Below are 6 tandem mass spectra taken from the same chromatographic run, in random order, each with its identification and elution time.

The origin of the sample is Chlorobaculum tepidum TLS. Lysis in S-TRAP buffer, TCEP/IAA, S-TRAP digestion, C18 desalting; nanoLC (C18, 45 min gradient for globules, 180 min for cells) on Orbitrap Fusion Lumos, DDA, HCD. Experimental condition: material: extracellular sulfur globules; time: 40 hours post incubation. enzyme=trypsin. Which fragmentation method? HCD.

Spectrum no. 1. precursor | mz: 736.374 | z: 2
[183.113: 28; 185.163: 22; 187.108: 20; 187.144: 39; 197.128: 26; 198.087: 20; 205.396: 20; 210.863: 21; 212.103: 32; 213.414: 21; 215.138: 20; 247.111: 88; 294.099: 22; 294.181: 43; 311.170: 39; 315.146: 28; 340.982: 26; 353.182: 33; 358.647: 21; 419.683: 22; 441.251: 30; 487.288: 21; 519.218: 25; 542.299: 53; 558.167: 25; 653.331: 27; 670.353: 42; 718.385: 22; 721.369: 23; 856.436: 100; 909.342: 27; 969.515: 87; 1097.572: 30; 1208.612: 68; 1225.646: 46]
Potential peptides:
  VM(+15.99)QQLWQTFFK	secure
Fragment ions:
- 183.113: b2-CH4SO+
- 247.111: b2+
- 294.181: y2+
- 311.170: b3-CH4SO+
- 315.146: internal WQ
- 441.251: y3+
- 542.299: y4+
- 653.331: y5-NH3+
- 670.353: y5+
- 856.436: y6+
- 969.515: y7+
- 1097.572: y8+
- 1208.612: y9-NH3+
- 1225.646: y9+
Retention time: 48.3 min

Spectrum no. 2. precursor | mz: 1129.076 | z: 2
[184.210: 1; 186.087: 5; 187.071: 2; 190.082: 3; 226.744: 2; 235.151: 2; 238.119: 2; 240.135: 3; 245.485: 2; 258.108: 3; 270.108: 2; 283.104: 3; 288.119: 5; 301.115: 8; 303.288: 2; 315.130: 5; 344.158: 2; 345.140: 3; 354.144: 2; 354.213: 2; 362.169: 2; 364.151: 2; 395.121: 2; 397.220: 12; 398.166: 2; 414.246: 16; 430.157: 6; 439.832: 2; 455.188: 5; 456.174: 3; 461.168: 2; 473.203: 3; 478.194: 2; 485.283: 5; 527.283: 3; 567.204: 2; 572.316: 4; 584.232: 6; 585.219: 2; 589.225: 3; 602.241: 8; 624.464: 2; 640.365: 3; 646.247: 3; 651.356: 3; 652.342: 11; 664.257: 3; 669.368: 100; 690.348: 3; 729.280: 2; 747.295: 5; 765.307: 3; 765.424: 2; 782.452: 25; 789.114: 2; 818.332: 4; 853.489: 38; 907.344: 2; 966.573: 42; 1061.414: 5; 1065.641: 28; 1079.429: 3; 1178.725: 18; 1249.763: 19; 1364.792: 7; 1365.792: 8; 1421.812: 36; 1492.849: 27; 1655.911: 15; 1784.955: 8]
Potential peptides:
  TADGQEYAGDALVIALPSAPAAR	secure
Fragment ions:
- 186.087: internal GQ
- 187.071: internal AD
- 240.135: internal APA
- 258.108: internal QE
- 270.108: b3-H2O+
- 288.119: b3+
- 301.115: internal DGQ
- 315.130: internal GQE
- 345.140: b4+
- 364.151: internal EYA
- 397.220: y4-NH3+
- 414.246: y4+
- 430.157: internal DGQE
- 455.188: b5-H2O+
- 456.174: b5-NH3+
- 473.203: b5+
- 478.194: internal GQEY
- 485.283: y5+
- 572.316: y6+
- 584.232: b6-H2O+
- 585.219: b6-NH3+
- 602.241: b6+
- 651.356: y7-H2O+
- 652.342: y7-NH3+
- 669.368: y7+
- 747.295: b7-H2O+
- 765.307: b7+
- 765.424: y8-NH3+
- 782.452: y8+
- 818.332: b8-H2O+
- 853.489: y9+
- 966.573: y10+
- 1061.414: b11-H2O+
- 1065.641: y11+
- 1079.429: b11+
- 1178.725: y12+
- 1249.763: y13+
- 1364.792: y14+
- 1365.792: y14+ M+1
- 1421.812: y15+
- 1492.849: y16+
- 1655.911: y17+
- 1784.955: y18+
Retention time: 45.7 min

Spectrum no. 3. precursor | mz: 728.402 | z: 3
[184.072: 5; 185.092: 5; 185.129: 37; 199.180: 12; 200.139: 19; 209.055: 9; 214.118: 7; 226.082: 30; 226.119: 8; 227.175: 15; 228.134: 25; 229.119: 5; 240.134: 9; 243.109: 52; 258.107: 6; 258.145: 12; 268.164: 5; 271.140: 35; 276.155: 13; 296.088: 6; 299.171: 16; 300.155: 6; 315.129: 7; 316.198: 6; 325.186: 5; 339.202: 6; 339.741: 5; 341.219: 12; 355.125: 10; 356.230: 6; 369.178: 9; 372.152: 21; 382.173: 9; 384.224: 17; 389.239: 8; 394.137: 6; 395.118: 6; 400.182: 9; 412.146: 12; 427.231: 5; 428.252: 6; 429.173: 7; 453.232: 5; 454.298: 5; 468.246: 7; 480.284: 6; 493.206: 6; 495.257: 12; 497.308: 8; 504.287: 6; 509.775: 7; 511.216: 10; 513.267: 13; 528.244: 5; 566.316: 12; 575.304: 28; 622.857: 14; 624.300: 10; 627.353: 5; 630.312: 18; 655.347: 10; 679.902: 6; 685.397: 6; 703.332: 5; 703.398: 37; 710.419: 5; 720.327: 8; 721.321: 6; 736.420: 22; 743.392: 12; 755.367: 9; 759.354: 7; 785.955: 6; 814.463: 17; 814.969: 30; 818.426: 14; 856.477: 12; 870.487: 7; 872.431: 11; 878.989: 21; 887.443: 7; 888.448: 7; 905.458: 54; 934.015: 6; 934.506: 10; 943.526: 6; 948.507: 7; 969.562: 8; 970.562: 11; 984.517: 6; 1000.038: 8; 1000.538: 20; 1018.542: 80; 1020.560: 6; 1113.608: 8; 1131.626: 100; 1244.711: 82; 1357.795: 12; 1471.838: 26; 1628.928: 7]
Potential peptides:
  AINQEGVNIIILSDKGELEK	secure
Fragment ions:
- 185.129: b2+
- 199.180: internal II-CO
- 200.139: internal IN-CO
- 214.118: internal VN
- 227.175: internal II
- 228.134: internal IN
- 243.109: internal NQ
- 258.107: internal QE
- 258.145: y2-H2O+
- 271.140: internal GVN
- 276.155: y2+
- 299.171: b3+
- 300.155: internal GEL
- 315.129: internal QEG
- 341.219: internal NII
- 372.152: internal NQE
- 384.224: internal GVNI
- 389.239: y3+
- 400.182: internal EGVN
- 427.231: b4+
- 428.252: internal KGEL
- 429.173: internal NQEG
- 453.232: y8++
- 509.775: y9++
- 566.316: y10++
- 575.304: y5+
- 622.857: y11++
- 703.398: y6+
- 736.420: y13++
- 785.955: y14++
- 814.463: y15++
- 814.969: y15++ M+1
- 818.426: y7+
- 878.989: y16++
- 887.443: y8-H2O+
- 888.448: y8-H2O+ M+1
- 905.458: y8+
- 934.015: y17-H2O++
- 934.506: y17-NH3++
- 1000.038: y18++
- 1000.538: y9-H2O+
- 1018.542: y9+
- 1113.608: y10-H2O+
- 1131.626: y10+
- 1244.711: y11+
- 1357.795: y12+
- 1471.838: y13+
Retention time: 42.2 min

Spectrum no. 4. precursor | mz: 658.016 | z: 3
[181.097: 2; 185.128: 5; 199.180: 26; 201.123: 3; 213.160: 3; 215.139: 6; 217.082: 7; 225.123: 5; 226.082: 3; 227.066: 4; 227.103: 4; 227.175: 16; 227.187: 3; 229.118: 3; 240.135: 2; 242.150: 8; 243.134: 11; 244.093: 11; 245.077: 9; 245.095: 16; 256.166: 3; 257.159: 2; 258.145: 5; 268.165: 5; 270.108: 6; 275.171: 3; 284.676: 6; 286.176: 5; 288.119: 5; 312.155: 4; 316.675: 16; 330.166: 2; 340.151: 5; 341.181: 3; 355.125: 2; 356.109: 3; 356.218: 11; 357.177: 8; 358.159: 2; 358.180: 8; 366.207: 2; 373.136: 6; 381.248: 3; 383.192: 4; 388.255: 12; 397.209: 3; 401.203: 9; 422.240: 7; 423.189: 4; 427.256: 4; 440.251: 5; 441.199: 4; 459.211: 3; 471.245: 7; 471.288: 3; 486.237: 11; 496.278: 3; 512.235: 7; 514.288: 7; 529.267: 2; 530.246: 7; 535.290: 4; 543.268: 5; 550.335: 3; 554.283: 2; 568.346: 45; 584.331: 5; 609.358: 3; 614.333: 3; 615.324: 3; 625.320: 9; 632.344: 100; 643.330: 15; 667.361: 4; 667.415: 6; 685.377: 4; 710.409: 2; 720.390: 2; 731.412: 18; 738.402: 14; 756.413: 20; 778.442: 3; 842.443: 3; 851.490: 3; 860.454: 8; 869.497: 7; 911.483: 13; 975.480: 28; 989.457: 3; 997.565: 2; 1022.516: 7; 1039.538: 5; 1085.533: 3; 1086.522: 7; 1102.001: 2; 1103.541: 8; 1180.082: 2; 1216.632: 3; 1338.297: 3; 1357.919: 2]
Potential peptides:
  ILELDTALQDEVPM(+15.99)LQK	secure
Fragment ions:
- 185.128: internal AL
- 199.180: a2+
- 201.123: internal LD-CO
- 215.139: internal LE-CO
- 217.082: internal DT
- 225.123: internal LE-H2O
- 227.066: internal DE-H2O
- 227.175: b2+
- 229.118: internal LD
- 242.150: internal LQ
- 243.134: internal LE
- 244.093: internal QD
- 245.077: internal DE
- 245.095: internal PM(+15.99)
- 257.159: y2-H2O+
- 258.145: y2-NH3+
- 268.165: internal TAL-H2O
- 270.108: internal DTA-H2O
- 275.171: y2+
- 284.676: y5-CH4SO++
- 286.176: internal TAL
- 288.119: internal DTA
- 312.155: internal LDT-H2O
- 316.675: y5++
- 330.166: internal LDT
- 340.151: internal ELD-H2O
- 355.125: internal QDE-H2O
- 356.218: b3+
- 357.177: internal LQD
- 358.159: internal ELD
- 358.180: internal PM(+15.99)L
- 366.207: y6++
- 373.136: internal QDE
- 388.255: y3+
- 401.203: internal LDTA
- 441.199: internal DEVP
- 459.211: internal ELDT
- 471.245: internal LELD
- 486.237: internal PM(+15.99)LQ
- 535.290: y4+
- 543.268: y9-H2O++
- 568.346: y5-CH4SO+
- 584.331: b5+
- 632.344: y5+
- 667.361: b6-H2O+
- 667.415: y6-CH4SO+
- 685.377: b6+
- 731.412: y6+
- 738.402: b7-H2O+
- 756.413: b7+
- 842.443: y7-H2O+
- 851.490: b8-H2O+
- 860.454: y7+
- 869.497: b8+
- 911.483: y8-CH4SO+
- 975.480: y8+
- 997.565: b9+
- 1039.538: y9-CH4SO+
- 1085.533: y9-H2O+
- 1086.522: y9-NH3+
- 1103.541: y9+
- 1216.632: y10+
Retention time: 46.3 min

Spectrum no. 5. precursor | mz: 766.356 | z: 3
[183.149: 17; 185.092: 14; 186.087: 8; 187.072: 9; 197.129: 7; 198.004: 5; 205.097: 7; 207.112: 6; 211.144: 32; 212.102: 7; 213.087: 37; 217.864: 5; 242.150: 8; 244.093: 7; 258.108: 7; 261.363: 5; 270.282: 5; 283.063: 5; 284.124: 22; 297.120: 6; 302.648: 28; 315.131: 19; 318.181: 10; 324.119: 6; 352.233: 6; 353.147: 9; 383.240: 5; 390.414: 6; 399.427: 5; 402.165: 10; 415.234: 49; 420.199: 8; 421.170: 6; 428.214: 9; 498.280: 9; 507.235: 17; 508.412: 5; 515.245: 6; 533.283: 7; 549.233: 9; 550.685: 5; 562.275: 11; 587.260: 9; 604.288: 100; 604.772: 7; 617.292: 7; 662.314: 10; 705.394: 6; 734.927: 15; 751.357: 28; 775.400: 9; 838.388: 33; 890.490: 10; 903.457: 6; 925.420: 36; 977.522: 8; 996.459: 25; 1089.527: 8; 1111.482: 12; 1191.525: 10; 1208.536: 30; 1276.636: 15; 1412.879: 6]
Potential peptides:
  FSGEQLIQGEPDASSFPSGGMR	secure
Fragment ions:
- 185.092: internal PS
- 186.087: internal QG
- 187.072: internal GE
- 207.112: a2+
- 213.087: internal PD
- 242.150: internal QL
- 258.108: internal EQ
- 284.124: internal GEP
- 297.120: internal GEQ-H2O
- 302.648: y6++
- 315.131: internal GEQ
- 402.165: internal SGEQ
- 420.199: y4+
- 421.170: b4+
- 428.214: internal GEQL
- 507.235: y5+
- 549.233: b5+
- 587.260: y6-NH3+
- 604.288: y6+
- 604.772: y12++
- 662.314: b6+
- 751.357: y7+
- 775.400: b7+
- 838.388: y8+
- 903.457: b8+
- 925.420: y9+
- 996.459: y10+
- 1089.527: b10+
- 1111.482: y11+
- 1208.536: y12+
Retention time: 41.3 min

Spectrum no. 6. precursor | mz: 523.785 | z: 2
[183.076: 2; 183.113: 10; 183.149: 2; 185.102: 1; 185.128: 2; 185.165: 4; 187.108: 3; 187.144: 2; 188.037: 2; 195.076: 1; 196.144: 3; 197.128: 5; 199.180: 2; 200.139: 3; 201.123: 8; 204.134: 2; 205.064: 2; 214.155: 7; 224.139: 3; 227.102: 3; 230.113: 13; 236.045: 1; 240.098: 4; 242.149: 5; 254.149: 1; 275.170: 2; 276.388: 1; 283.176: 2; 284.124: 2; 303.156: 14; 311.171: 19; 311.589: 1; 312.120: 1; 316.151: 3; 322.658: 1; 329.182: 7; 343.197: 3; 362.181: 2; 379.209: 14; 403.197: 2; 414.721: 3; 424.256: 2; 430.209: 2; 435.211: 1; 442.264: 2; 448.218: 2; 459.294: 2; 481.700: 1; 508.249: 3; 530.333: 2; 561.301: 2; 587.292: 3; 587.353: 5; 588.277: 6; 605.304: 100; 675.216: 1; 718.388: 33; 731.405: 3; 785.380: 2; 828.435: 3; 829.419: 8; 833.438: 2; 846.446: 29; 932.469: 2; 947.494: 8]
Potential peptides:
  VTQLPEGFR	secure
Fragment ions:
- 183.113: b2-H2O+
- 201.123: b2+
- 214.155: internal QL-CO
- 227.102: internal PE
- 230.113: internal TQ
- 242.149: internal QL
- 284.124: internal PEG
- 303.156: y5++
- 311.171: b3-H2O+
- 329.182: b3+
- 343.197: internal TQL
- 362.181: y3-NH3+
- 379.209: y3+
- 414.721: y7-H2O++
- 424.256: b4-H2O+
- 442.264: b4+
- 508.249: y4+
- 587.292: y5-H2O+
- 588.277: y5-NH3+
- 605.304: y5+
- 718.388: y6+
- 828.435: y7-H2O+
- 829.419: y7-NH3+
- 846.446: y7+
- 947.494: y8+
Retention time: 34.6 min